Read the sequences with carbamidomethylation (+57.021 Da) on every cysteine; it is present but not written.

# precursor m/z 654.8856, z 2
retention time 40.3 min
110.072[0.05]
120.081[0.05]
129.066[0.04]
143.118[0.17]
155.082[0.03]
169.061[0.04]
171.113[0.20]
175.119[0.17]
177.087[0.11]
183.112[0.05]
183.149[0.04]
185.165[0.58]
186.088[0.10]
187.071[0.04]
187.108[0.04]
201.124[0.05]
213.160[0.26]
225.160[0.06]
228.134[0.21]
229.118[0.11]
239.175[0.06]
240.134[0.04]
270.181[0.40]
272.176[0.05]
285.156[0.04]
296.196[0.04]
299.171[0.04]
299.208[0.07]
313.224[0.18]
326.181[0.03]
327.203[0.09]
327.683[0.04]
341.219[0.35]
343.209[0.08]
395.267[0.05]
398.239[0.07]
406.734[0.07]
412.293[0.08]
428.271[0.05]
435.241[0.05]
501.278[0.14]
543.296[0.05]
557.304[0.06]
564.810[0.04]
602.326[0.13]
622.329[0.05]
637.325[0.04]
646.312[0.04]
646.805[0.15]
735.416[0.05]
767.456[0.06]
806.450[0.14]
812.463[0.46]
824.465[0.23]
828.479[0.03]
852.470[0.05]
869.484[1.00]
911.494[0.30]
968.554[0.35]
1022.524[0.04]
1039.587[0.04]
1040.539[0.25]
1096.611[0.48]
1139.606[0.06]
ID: LVGAVGPLTGTPAR
Estimated probability: 0.99
Modified residues: none
Theoretical neutral mass: 1307.7561 Da
Mass error: +0.4 ppm
Matched intensity: 65%
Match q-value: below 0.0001
From protein: Multifunctional fusion protein (glyQS, Q0RP65)
Protein positions: 854-867
Precursor neutral mass: 1307.757 Da
Interpreted peaks:
110.072[0.05] = none
120.081[0.05] = none
129.066[0.04] = internal GA
143.118[0.17] = internal AV-28
155.082[0.03] = internal GP
169.061[0.04] = none
171.113[0.20] = internal AV
175.119[0.17] = y1
177.087[0.11] = none
183.112[0.05] = none
183.149[0.04] = none
185.165[0.58] = a2
186.088[0.10] = none
187.071[0.04] = none
187.108[0.04] = none
201.124[0.05] = none
213.160[0.26] = b2
225.160[0.06] = none
228.134[0.21] = internal VGA
229.118[0.11] = none
239.175[0.06] = none
240.134[0.04] = none
270.181[0.40] = b3
272.176[0.05] = none
285.156[0.04] = internal GAVG
296.196[0.04] = none
299.171[0.04] = none
299.208[0.07] = none
313.224[0.18] = a4
326.181[0.03] = y3-17
327.203[0.09] = internal VGAV
327.683[0.04] = none
341.219[0.35] = b4
343.209[0.08] = y3
395.267[0.05] = none
398.239[0.07] = none
406.734[0.07] = y8^2+
412.293[0.08] = none
428.271[0.05] = none
435.241[0.05] = y9^2+
501.278[0.14] = y5
543.296[0.05] = none
557.304[0.06] = none
564.810[0.04] = none
602.326[0.13] = y6
622.329[0.05] = none
637.325[0.04] = none
646.312[0.04] = none
646.805[0.15] = none
735.416[0.05] = none
767.456[0.06] = none
806.450[0.14] = none
812.463[0.46] = y8
824.465[0.23] = none
828.479[0.03] = none
852.470[0.05] = none
869.484[1.00] = y9
911.494[0.30] = none
968.554[0.35] = y10
1022.524[0.04] = none
1039.587[0.04] = y11
1040.539[0.25] = none
1096.611[0.48] = y12
1139.606[0.06] = none

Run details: Sample source (organism): Frankia alni ACN14a. Sample details: strain: ACN14a. Peptides were generated by digestion with trypsin. Measurements were performed with Q Exactive as the instrument.